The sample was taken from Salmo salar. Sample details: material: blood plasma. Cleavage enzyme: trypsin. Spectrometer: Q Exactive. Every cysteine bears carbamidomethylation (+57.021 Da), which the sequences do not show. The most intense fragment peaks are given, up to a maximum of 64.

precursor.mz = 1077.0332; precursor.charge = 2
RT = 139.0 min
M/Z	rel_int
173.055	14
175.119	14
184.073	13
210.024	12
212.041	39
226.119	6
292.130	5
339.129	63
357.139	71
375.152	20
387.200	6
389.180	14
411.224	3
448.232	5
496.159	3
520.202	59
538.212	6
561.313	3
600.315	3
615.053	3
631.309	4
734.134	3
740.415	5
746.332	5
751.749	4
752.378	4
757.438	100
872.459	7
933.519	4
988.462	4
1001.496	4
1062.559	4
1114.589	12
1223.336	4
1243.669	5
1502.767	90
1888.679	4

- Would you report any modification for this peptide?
  Reportable modification: yes; carbamylation on the N-terminus.

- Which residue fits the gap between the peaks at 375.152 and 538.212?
  The spacing comes out at 163.060. That corresponds to tyrosine (Y), residue mass 163.063.

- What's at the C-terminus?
  It is arginine (R).

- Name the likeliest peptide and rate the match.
  [+43.0058]-ETTYIPYQLEDPVLCLR (90%)

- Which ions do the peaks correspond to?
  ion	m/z
b1+	173.06
y1+	175.12
internal YQ	292.13
b3-H2O+	357.14
b3+	375.15
internal PYQ	389.18
y3+	448.23
b4-H2O+	520.20
b4+	538.21
y4+	561.31
internal PYQLE	631.31
y6-NH3+	740.42
internal PYQLED	746.33
y6+	757.44
y7+	872.46
y8+	1001.50
y9+	1114.59
y12+	1502.77

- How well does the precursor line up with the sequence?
  The m/z calculates to 1077.0328, so the error is +0.4 ppm.

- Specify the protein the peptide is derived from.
  Alpha-2-macroglobulin isoform X1 (LOC106612536, A0ABM3FAW8), residues 642 to 658.

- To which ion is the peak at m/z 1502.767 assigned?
  mz=1502.767; ion=y12+; description=the last 12 residues (PYQLEDPVLCLR), charge 1+